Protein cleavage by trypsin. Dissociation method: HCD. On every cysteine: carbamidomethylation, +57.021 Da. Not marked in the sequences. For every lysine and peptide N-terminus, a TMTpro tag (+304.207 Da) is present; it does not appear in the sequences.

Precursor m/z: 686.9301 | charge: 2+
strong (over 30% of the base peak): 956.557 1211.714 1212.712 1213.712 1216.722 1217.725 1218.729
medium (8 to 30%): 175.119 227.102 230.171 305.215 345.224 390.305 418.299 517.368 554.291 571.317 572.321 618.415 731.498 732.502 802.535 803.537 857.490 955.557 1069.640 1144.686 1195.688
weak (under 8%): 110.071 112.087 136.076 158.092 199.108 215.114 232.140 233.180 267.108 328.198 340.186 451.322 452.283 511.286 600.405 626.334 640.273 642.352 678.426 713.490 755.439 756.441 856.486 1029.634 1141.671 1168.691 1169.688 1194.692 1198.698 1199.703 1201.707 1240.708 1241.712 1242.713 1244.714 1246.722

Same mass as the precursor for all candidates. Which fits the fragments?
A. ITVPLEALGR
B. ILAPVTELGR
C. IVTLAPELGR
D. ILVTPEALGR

Candidate C. The b and y ion matches total 7 for A, 5 for B, 13 for C and 7 for D.

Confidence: 0.99
Identified fragments:
112.087  imm(R-NH3)
158.092  y1-NH3
175.119  y1
215.114  y2-NH3
232.140  y2
305.215  tag ion
328.198  y3-NH3
340.186  int PEL
345.224  y3
390.305  a1
418.299  b1
517.368  b2
554.291  y5-NH3
571.317  y5
600.405  b3-H2O
618.415  b3
642.352  y6
713.490  b4-H2O
731.498  b4
755.439  y7
802.535  b5
856.486  y8
955.557  y9